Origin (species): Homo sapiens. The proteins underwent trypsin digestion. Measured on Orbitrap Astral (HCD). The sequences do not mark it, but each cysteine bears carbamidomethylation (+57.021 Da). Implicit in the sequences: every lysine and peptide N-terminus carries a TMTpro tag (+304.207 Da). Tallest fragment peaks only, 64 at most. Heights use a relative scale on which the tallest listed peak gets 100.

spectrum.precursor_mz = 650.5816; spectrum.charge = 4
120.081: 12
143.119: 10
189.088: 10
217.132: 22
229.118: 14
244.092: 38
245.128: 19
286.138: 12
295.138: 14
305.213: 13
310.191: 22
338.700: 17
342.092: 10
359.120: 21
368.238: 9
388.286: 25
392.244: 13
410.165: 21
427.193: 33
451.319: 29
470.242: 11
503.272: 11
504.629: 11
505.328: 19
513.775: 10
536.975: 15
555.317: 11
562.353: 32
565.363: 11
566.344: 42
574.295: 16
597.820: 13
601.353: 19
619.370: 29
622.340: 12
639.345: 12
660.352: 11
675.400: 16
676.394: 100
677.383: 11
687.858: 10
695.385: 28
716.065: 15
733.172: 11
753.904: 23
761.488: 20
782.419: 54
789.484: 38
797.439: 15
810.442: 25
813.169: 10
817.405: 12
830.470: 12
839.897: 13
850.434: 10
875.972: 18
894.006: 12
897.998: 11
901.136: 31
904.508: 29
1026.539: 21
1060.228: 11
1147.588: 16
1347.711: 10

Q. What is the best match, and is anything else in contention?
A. SIGGGIDQDPSQNPFSEDK [99%]

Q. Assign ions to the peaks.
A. Imm-F at 120.081, int PF-CO at 217.132, int ID at 229.118, int DQ at 244.092, int PF at 245.128, int GID at 286.138, intact tag at 305.213, int DQD at 359.120, b1 at 392.244, int PSQN at 427.193, y1 at 451.319, b2 at 505.328, y6^2 at 513.775, b3 at 562.353, y2 at 566.344, b4-H2O at 601.353, b4 at 619.370, b5 at 676.394, y3-H2O at 677.383, y3 at 695.385, y4 at 782.419, b6 at 789.484, y12-NH3^2 at 839.897, b7 at 904.508, y6 at 1026.539, b9 at 1147.588

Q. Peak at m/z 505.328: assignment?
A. The annotation at m/z 505.328 is b2, which stands for the first 2 residues (SI), charge 1+.

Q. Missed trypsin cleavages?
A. No site was missed.